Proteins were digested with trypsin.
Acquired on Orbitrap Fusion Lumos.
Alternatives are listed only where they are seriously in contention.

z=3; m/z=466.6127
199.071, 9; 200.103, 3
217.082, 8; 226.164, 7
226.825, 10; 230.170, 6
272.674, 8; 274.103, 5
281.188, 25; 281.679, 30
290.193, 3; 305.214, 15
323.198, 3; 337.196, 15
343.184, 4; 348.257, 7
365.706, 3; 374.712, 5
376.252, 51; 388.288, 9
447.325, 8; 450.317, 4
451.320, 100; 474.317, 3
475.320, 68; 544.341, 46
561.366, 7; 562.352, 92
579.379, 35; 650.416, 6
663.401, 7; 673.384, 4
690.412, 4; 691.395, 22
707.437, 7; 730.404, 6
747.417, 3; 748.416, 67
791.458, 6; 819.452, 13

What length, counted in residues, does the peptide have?
8 residues.

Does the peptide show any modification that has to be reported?
Yep: a TMTpro tag on the N-terminus and a TMTpro tag on K8.

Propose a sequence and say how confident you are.
[+304.2071]-AVSEGAQK[+304.2071] - 0.99

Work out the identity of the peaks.
y1 +K[+304.2071] (451.320); y1^2 (226.164); y2 +Q (579.379); y2^2 (290.193); y3 +A (650.416); y4 +G (707.437); b1 +[+304.2071]-A (376.252); b2 +V (475.320); b3 +S (562.352); b4 +E (691.395); b5 +G (748.416); b6 +A (819.452); y2-18 (561.366); y2-17^2 (281.679); y4-17 (690.412); b3-18 (544.341); b4-18 (673.384); b5-18 (730.404); a1 (348.257); a2 (447.325); a4 (663.401); a6 (791.458); internal-SE-18 (199.071); internal-AQ (200.103); internal-SE (217.082); internal-SEG (274.103); intact tag (305.214)

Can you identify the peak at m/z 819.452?
The signal at m/z 819.452 corresponds to b6, namely the first 6 residues (AVSEGA), charge 1+.